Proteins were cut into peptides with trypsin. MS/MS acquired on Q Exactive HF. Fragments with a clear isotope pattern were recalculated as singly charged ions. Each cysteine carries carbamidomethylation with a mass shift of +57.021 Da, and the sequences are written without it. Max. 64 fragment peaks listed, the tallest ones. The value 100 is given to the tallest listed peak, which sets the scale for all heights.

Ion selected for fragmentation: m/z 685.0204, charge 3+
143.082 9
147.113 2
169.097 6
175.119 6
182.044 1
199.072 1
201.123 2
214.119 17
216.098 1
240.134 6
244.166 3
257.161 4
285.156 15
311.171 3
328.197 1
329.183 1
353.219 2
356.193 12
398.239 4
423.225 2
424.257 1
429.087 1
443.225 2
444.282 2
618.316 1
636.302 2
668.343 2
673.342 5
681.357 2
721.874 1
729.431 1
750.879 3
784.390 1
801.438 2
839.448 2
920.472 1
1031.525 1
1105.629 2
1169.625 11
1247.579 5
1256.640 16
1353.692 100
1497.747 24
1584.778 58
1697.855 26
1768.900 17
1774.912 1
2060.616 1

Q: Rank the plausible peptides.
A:
1. AAAAALSGSPPQTEKPTHYR (confidence 99%)

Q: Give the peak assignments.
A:
1353.692	y11
1584.778	y14
1697.855	y15
1497.747	y13
214.119	b3
1768.900	y16
1256.640	y10
285.156	b4
356.193	b5
143.082	b2
175.119	y1
673.342	y5
257.161	a4
681.357	internal PPQTEK
668.343	y11-H2O++
801.438	y6
201.123	internal LS
1031.525	y8
328.197	a5
920.472	y17++
329.183	internal ALSG

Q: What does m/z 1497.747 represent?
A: The signal at m/z 1497.747 is annotated y13: the last 13 residues (GSPPQTEKPTHYR), charge 1+.

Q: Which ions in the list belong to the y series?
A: y1, y5, y6, y8, y10, y11, y13, y14, y15, y16 and y17.